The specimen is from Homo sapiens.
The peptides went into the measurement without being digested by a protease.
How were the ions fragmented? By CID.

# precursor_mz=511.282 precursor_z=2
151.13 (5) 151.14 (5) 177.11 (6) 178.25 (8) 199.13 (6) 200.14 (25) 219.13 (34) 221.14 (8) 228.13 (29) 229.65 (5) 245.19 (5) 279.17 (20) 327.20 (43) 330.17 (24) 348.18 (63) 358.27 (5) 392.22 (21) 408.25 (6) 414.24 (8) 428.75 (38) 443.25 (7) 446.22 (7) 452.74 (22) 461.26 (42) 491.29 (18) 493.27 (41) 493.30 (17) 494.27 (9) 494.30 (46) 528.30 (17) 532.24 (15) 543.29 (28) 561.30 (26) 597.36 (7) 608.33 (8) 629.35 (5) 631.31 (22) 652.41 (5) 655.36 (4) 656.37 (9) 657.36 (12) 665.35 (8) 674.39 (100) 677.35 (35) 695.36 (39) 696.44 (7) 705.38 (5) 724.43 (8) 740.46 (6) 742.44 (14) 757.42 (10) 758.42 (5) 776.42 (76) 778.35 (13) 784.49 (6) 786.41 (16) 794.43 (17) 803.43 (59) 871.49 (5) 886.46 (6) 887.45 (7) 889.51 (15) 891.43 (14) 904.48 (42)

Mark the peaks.
219.13: y2
348.18: y3
461.26: y4
608.33: y5
695.36: y6
794.43: y7
228.13: b2
327.20: b3
414.24: b4
561.30: b5
674.39: b6
803.43: b7
904.48: b8
330.17: y3-H2O
443.25: y4-H2O
677.35: y6-H2O
776.42: y7-H2O
889.51: y8-H2O
543.29: b5-H2O
657.36: b6-NH3
786.41: b7-NH3
886.46: b8-H2O
887.45: b8-NH3
200.14: a2

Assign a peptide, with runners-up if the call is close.
NLVSFLETV
Confidence: 99%
Also possible: none
Likely co-fragmented peptide: ALLTETIFL [z=2] - y2 279.17, y4 493.30, b5 528.30, b6 629.35, b7 742.44